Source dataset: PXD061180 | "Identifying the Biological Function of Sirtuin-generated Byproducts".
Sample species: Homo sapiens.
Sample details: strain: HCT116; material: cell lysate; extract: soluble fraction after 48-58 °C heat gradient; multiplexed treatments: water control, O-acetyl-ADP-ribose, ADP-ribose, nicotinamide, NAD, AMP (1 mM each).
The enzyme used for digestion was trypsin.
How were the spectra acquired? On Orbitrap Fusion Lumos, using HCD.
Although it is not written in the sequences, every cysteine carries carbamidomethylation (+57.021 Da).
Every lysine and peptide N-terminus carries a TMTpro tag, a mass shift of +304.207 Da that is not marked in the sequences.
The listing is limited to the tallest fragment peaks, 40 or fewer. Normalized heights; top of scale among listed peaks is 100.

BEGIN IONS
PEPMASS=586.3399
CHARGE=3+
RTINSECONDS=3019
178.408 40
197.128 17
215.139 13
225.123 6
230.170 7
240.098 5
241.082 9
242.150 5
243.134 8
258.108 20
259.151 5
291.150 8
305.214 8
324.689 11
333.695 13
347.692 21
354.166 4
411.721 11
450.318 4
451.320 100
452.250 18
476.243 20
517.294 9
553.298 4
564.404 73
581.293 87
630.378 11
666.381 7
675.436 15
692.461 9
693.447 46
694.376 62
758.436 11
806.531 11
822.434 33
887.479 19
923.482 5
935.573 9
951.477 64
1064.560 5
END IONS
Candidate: M[+15.9949]ELQEIQ[+0.9840]LK 70%; M[+15.9949]EIQEIQ[+0.9840]LK 30%
I/L variants: identical fragment masses.
Precursor neutral mass: 1755.998 Da
Fragment annotation, taking the likeliest candidate: y1 451.32; y2 564.40; y3 693.45; y4 806.53; y5 935.57; b1 452.25; b2 581.29; b3 694.38; b4 822.43; b5 951.48; b6 1064.56; y3-H2O 675.44; b2-CH4SO 517.29; b3-CH4SO 630.38; b4-CH4SO 758.44; b5-CH4SO 887.48; a2 553.30; a3 666.38; a5 923.48; int. EL-CO 215.14; int. EL-H2O 225.12; int. QE-H2O 240.10; int. LQ 242.15; int. EL 243.13; int. QE 258.11; intact tag 305.21